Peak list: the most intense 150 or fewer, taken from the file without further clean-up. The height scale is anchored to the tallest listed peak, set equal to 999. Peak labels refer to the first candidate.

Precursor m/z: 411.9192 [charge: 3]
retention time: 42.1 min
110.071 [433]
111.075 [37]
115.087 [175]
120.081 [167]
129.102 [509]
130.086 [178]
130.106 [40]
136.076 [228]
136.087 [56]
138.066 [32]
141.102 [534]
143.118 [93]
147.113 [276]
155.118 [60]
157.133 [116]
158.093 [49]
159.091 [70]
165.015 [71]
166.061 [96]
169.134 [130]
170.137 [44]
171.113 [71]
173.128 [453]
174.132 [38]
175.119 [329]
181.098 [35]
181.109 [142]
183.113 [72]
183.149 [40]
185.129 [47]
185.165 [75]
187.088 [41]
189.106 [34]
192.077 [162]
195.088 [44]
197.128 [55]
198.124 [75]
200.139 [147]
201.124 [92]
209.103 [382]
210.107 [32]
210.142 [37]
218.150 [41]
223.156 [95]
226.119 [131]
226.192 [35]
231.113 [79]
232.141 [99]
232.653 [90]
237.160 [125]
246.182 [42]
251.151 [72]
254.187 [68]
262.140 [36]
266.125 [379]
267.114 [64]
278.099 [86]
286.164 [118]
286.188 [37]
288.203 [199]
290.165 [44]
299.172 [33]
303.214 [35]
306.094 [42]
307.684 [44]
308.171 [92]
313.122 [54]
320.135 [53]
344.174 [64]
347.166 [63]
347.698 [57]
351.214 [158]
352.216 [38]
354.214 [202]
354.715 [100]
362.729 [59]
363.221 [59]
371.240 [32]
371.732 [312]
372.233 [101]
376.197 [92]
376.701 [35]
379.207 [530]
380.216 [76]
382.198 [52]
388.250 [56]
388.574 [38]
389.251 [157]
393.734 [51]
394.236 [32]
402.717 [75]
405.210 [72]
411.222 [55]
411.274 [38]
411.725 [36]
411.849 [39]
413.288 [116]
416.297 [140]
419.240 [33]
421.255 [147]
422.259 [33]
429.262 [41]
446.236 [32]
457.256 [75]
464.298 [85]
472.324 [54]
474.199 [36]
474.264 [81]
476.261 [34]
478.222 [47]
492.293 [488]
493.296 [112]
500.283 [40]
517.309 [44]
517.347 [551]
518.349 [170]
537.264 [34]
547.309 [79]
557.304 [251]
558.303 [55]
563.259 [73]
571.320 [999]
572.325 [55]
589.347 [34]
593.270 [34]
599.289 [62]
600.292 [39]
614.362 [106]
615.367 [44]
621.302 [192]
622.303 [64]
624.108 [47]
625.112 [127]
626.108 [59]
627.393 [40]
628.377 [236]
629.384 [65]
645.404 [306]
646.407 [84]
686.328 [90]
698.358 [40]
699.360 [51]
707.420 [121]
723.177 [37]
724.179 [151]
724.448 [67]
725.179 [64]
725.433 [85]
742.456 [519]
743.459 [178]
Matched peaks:
- 147.11: y1
- 303.21: y2
- 416.30: y3
- 517.35: y4
- 645.40: y5
- 742.46: y6
- 371.73: y6²⁺
- 209.10: b2
- 266.13: b3
- 379.21: b4
- 492.29: b5
- 589.35: b6
- 129.10: y1-H2O
- 130.09: y1-NH3
- 286.19: y2-NH3
- 200.14: y3-NH3²⁺
- 627.39: y5-H2O
- 628.38: y5-NH3
- 724.45: y6-H2O
- 725.43: y6-NH3
- 362.73: y6-H2O²⁺
- 363.22: y6-NH3²⁺
- 181.11: a2
- 351.21: a4
- 464.30: a5
- 308.17: internal HGI
- 371.24: internal TIR
- 421.26: internal HGII
- 110.07: imm(H)
- 111.08: imm(H) isotope
- 130.11: y1-H2O isotope
- 210.11: b2 isotope
- 352.22: a4 isotope
- 372.23: y6²⁺ isotope
- 422.26: internal HGII isotope
- 493.30: b5 isotope
- 518.35: y4 isotope
- 629.38: y5-NH3 isotope
- 646.41: y5 isotope
- 743.46: y6 isotope
Rank 1: AHGIIPQTIRK
Assignment confidence: 99%
Cleavages seen: 9 of 10; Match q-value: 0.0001

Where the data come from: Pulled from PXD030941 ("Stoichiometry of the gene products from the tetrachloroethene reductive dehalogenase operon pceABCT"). Sample from Dehalobacter restrictus. Sonication lysis, ultracentrifugation into soluble and membrane fractions, RapiGest, reduction/alkylation, Trypsin/LysC digestion, C18 stage tip; nanoLC C18 150 min gradient on Orbitrap Exploris 480, DDA top10 HCD. The digesting enzyme was trypsin. For these measurements the instrument was Orbitrap Exploris 480 and fragmentation was done by HCD.